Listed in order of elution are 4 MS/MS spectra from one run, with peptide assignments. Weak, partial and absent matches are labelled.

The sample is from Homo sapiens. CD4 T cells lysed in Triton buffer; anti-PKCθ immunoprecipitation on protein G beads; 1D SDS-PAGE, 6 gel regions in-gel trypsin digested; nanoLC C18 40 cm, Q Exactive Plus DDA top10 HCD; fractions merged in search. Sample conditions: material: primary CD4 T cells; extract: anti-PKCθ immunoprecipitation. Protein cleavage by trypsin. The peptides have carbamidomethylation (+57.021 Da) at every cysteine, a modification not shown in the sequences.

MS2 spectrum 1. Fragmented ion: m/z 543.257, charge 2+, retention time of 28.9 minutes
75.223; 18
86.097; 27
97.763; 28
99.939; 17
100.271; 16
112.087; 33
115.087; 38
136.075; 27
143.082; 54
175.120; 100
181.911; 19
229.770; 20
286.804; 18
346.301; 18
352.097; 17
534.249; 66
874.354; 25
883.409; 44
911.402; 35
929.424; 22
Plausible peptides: no peptide assigned

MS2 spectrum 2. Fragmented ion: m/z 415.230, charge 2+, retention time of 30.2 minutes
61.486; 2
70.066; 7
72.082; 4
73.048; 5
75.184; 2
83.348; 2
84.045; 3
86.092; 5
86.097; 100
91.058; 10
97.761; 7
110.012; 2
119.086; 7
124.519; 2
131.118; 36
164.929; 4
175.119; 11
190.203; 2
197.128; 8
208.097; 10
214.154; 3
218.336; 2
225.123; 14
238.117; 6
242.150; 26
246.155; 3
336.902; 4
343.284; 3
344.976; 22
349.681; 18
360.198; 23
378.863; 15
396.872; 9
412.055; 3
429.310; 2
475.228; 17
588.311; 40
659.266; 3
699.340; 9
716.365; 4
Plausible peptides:
* LQDIANR (55%)
* anything else (45%)
Ions assigned: imm. L/I at 86.097 | y5 at 588.311 | b2 at 242.150 | y3 at 360.198 | y6-H2O^2+ at 349.681 | b2-NH3 at 225.123 | y1 at 175.119 | y6-NH3 at 699.340 | y6 at 716.365 | imm. Q-NH3 at 84.045 | a2 at 214.154

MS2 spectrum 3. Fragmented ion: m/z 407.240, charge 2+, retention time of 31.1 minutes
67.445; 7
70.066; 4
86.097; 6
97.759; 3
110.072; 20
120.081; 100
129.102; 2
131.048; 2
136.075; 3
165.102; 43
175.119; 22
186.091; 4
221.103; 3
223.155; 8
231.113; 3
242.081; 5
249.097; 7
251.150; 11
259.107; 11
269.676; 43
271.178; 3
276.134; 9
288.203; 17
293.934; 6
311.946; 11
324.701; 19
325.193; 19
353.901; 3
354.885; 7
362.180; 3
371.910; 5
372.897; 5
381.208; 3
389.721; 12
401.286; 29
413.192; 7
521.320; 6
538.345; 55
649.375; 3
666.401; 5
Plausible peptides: not identified

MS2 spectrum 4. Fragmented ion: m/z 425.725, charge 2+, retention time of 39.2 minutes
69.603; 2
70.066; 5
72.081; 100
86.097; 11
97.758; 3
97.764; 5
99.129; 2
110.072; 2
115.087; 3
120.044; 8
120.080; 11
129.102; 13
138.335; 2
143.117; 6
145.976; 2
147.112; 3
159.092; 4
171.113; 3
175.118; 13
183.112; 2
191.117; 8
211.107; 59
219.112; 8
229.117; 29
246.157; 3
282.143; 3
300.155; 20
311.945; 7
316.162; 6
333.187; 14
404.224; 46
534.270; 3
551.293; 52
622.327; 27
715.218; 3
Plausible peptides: unassigned